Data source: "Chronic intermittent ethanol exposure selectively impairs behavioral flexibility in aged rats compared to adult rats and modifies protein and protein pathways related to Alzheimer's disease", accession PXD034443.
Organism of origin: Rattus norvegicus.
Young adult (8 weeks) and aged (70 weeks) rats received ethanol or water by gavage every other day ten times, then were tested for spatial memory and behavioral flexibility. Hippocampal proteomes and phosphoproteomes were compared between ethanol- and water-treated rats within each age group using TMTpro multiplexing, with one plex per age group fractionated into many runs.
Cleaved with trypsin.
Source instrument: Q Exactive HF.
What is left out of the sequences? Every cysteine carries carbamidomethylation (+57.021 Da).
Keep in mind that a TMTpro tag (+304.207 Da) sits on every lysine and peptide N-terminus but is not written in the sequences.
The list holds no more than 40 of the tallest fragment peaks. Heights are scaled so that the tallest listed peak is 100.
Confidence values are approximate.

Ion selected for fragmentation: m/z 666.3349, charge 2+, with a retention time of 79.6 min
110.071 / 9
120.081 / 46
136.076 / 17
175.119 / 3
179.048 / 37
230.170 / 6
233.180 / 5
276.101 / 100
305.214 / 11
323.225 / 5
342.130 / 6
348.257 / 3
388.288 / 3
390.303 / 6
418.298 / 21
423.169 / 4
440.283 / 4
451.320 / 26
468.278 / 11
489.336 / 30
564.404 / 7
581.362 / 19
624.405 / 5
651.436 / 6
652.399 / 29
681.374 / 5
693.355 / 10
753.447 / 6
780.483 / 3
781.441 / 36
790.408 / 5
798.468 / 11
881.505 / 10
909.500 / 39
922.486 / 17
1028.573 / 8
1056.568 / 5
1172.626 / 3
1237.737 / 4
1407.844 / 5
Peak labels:
ion	m/z
y1 +C	179.05
y2 +P	276.10
y3 +F	423.17
b1 +L	418.30
b2 +A	489.34
b3 +Y	652.40
b4 +E	781.44
b5 +Q	909.50
b6 +F	1056.57
a1	390.30
a3	624.41
a4	753.45
a5	881.51
a6	1028.57
imm. F	120.08
imm. Y	136.08
cleaved tag	305.21
Top hit: LAYEQFPC
ID confidence: confident, 99%
Modifications: only the fixed ones; Elemental formula: C55[13C]7H91N11[15N]2O17S; Mass error: +0.0 ppm; Intensity explained: 70%; Bonds covered: 7 of 7; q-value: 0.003; Precursor neutral mass: 1330.655 Da